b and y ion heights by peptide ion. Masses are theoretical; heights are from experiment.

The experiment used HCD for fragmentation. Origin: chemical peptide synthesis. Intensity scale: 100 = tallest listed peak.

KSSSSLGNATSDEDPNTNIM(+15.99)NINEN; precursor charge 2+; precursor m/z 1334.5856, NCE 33
133.061 : 9 y1 | 216.134 : 9 b2 | 303.166 : 11 b3 |
376.146 : 100 y3 | 390.198 : 17 b4 | 477.230 : 26 b5 |
590.314 : 81 b6 | 603.273 : 32 y5 | 647.336 : 32 b7 |
750.309 : 43 y6 | 761.379 : 62 b8 | 795.848 : 4 b16^2 |
832.416 : 81 b9 | 846.371 : 23 b17^2 | 863.393 : 11 y7 |
903.393 : 19 b18^2 | 933.464 : 57 b10 | 959.935 : 15 b19^2 |
977.436 : 6 y8 | 1020.496 : 25 b11 | 1033.453 : 8 b20^2 |
1078.483 : 6 y9 | 1135.523 : 40 b12 | 1147.016 : 8 b22^2 |
1264.565 : 28 b13 | 1289.579 : 19 y11 | 1379.592 : 96 b14

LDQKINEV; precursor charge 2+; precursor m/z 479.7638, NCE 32
118.086 : 40 y1 | 229.118 : 100 b2 | 247.129 : 5 y2 |
356.703 : 5 b6^2 | 357.177 : 29 b3 | 361.172 : 9 y3 |
421.224 : 2 b7^2 | 474.256 : 5 y4 | 485.272 : 72 b4 |
598.356 : 24 b5 | 602.351 : 37 y5 | 712.399 : 44 b6 |
730.409 : 38 y6 | 841.441 : 18 b7 | 845.436 : 58 y7

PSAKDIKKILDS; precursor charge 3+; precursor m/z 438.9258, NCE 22
106.050 : 4 y1 | 185.092 : 2 b2 | 221.077 : 4 y2 |
352.221 : 1 y6^2 | 370.719 : 1 b7^2 | 384.224 : 2 b4 |
408.763 : 100 y7^2 | 466.277 : 1 y8^2 | 491.308 : 2 b9^2 |
499.251 : 30 b5 | 547.850 : 5 b10^2 | 565.843 : 5 y10^2 |
575.340 : 2 y5 | 605.364 : 7 b11^2 | 609.359 : 17 y11^2 |
703.435 : 2 y6

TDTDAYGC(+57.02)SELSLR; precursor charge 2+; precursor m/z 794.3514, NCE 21
175.119 : 8 y1 | 217.082 : 13 b2 | 288.203 : 6 y2 |
318.130 : 7 b3 | 375.235 : 20 y3 | 433.157 : 14 b4 |
488.319 : 10 y4 | 504.194 : 35 b5 | 542.758 : 2 y9^2 |
578.277 : 3 y10^2 | 617.362 : 5 y5 | 635.790 : 1 y11^2 |
667.257 : 35 b6 | 686.314 : 26 y12^2 | 704.394 : 17 y6 |
724.278 : 6 b7 | 743.828 : 2 y13^2 | 864.424 : 17 y7 |
884.309 : 6 b8 | 921.446 : 100 y8 | 971.341 : 2 b9 |
1084.509 : 56 y9 | 1100.384 : 3 b10 | 1155.546 : 15 y10 |
1213.468 : 6 b11 | 1270.573 : 10 y11 | 1300.500 : 1 b12 |
1371.621 : 4 y12 | 1413.584 : 1 b13

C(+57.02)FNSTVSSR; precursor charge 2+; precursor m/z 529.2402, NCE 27
175.119 : 11 y1 | 262.151 : 5 y2 | 308.106 : 32 b2 |
349.183 : 22 y3 | 422.149 : 17 b3 | 448.251 : 18 y4 |
509.181 : 4 b4 | 549.299 : 20 y5 | 636.331 : 42 y6 |
750.374 : 100 y7 | 897.442 : 13 y8

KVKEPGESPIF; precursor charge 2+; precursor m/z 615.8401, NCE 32
166.086 : 23 y1 | 228.171 : 9 b2 | 279.170 : 10 y2 |
356.266 : 5 b3 | 376.223 : 33 y3 | 428.232 : 16 b8^2 |
463.255 : 17 y4 | 476.759 : 100 b9^2 | 485.308 : 27 b4 |
533.301 : 35 b10^2 | 582.361 : 7 b5 | 639.382 : 4 b6 |
746.372 : 29 y7 | 768.425 : 21 b7 | 855.457 : 70 b8 |
1003.509 : 11 y9 | 1065.594 : 23 b10

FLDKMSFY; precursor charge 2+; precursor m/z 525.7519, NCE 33
182.081 : 100 y1 | 261.160 : 26 b2 | 329.150 : 26 y2 |
376.187 : 11 b3 | 416.182 : 3 y3 | 547.222 : 7 y4 |
635.322 : 12 b5 | 675.317 : 17 y5 | 722.354 : 41 b6 |
790.344 : 88 y6 | 869.423 : 15 b7 | 903.428 : 26 y7

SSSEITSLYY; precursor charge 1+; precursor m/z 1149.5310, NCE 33
175.071 : 17 b2 | 182.081 : 4 y1 | 262.103 : 9 b3 |
345.145 : 64 y2 | 391.146 : 100 b4 | 458.229 : 16 y3 |
504.230 : 39 b5 | 545.261 : 5 y4 | 605.278 : 19 b6 |
646.308 : 7 y5 | 692.310 : 16 b7 | 759.392 : 5 y6 |
805.394 : 7 b8

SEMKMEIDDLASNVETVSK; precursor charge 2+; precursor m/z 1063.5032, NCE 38
147.113 : 25 y1 | 217.082 : 100 b2 | 234.145 : 82 y2 |
333.213 : 25 y3 | 348.122 : 21 b3 | 434.261 : 42 y4 |
476.217 : 10 b4 | 563.304 : 33 y5 | 607.258 : 45 b5 |
662.372 : 8 y6 | 736.300 : 34 b6 | 776.415 : 10 y7 |
849.384 : 18 b7 | 863.447 : 20 y8 | 934.484 : 17 y9 |
964.411 : 9 b8 | 1047.568 : 7 y10 | 1079.438 : 22 b9 |
1162.595 : 7 y11 | 1192.522 : 6 b10 | 1277.622 : 17 y12